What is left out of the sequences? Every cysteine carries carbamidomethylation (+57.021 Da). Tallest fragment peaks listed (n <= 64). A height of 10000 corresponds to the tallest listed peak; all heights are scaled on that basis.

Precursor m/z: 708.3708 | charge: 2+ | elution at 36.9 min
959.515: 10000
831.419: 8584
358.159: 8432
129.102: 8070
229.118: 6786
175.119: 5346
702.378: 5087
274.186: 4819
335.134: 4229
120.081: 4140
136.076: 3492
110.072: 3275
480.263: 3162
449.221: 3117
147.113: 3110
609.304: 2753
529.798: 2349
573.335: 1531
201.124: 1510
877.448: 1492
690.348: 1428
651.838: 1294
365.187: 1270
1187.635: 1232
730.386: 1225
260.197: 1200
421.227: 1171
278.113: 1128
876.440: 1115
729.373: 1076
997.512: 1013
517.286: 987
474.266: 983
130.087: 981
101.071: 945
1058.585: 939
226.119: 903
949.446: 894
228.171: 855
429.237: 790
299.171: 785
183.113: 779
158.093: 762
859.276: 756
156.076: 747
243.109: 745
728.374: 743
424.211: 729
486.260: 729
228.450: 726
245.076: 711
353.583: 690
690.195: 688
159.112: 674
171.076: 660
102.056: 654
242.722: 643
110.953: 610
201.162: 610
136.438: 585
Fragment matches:
* 102.056 = imm(E)
* 158.093 = y1-NH3
* 175.119 = y1
* 201.124 = a2
* 228.171 = int. VK
* 229.118 = b2
* 245.076 = int. DE
* 274.186 = y2
* 358.159 = b3
* 474.266 = y4
* 480.263 = y8++
* 529.798 = y9++
* 573.335 = y5
* 651.838 = y11++
* 702.378 = y6
* 831.419 = y7
* 959.515 = y8
* 1058.585 = y9
* 1187.635 = y10
Hits:
* LDEVKEQ[Deamidated]VAEVR - confident
Modifications: deamidation on Q7
Formula: C60H102N16O23
Theoretical neutral mass: 1414.7304 Da
Error: -2.3 ppm
Explained intensity: 51%
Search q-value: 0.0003
Protein's organism: Homo sapiens
Residues whose order the peaks leave open: A9-E10

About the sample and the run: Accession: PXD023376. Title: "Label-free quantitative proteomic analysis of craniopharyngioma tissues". Sample: Homo sapiens. Conditions of this sample: material: tumor tissue; clinical group: adamantinomatous craniopharyngioma. Protein digestion was performed with trypsin. Peptides were fragmented with HCD and the spectra were recorded on Q Exactive Plus.